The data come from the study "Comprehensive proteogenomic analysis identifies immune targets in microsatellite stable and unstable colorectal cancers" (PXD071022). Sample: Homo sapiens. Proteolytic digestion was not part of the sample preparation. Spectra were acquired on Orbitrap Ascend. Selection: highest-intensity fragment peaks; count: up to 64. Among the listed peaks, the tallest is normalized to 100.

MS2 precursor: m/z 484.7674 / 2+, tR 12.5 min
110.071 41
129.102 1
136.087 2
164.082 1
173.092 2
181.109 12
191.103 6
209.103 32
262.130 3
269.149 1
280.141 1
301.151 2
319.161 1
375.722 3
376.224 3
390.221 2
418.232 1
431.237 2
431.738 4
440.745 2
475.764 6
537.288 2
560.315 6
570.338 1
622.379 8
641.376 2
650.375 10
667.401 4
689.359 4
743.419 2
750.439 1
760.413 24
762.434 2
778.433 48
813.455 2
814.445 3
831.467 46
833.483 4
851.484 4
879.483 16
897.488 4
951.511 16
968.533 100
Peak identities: 191.103 [y2 +TA], 319.161 [y3 +Q], 831.467 [y8], 209.103 [b2 +HA], 280.141 [b3 +A], 537.288 [b5 +RT], 269.149 [b5²⁺], 650.375 [b6 +I], 778.433 [b7 +Q], 879.483 [b8 +T], 173.092 [y2-H2O], 301.151 [y3-H2O], 813.455 [y8-H2O], 814.445 [y8-NH3], 262.130 [b3-H2O], 418.232 [b4-H2O], 431.237 [b8-H2O²⁺], 181.109 [a2], 622.379 [a6], 750.439 [a7], 851.484 [a8], 475.764 [precursor-H2O²⁺], 968.533 [precursor], 110.071 [immonium H]
Match: HAARTIQTA (confidence 99%)
Modified residues: none | Chemical formula: C40H69N15O13 | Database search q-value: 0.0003 | Organism: Homo sapiens | Precursor neutral mass: 967.520 Da | Residues whose order the peaks leave open: R4-T5